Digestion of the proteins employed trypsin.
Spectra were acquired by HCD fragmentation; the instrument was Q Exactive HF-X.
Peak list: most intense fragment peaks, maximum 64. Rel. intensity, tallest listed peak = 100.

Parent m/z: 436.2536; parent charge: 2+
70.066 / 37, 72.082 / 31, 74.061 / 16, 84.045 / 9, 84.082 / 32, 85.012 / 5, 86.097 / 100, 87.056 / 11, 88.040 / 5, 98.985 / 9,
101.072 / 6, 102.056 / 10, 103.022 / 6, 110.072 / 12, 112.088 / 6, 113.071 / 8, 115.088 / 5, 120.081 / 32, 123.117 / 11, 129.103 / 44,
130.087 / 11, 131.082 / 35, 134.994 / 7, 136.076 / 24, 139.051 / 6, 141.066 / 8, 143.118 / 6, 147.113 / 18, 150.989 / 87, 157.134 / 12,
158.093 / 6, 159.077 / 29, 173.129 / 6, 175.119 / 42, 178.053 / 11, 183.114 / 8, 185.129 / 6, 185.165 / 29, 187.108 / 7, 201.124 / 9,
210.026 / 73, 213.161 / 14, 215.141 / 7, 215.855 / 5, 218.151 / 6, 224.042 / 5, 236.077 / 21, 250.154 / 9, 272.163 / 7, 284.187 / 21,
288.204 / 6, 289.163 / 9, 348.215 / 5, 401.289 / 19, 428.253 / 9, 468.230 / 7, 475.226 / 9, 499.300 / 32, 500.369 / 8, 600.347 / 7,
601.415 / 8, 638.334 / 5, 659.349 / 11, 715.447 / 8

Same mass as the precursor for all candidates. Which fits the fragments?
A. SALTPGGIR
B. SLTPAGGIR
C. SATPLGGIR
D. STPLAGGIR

Best fit: A

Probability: 0.98
Peak identities:
175.119: y1
288.204: y2
499.300: y5
250.154: y5(2+)
600.347: y6
159.077: b2
272.163: b3
158.093: y1-NH3
348.215: y7-H2O(2+)
141.066: b2-H2O
131.082: a2
70.066: imm P
74.061: imm T
86.097: imm L/I
112.088: imm R-NH3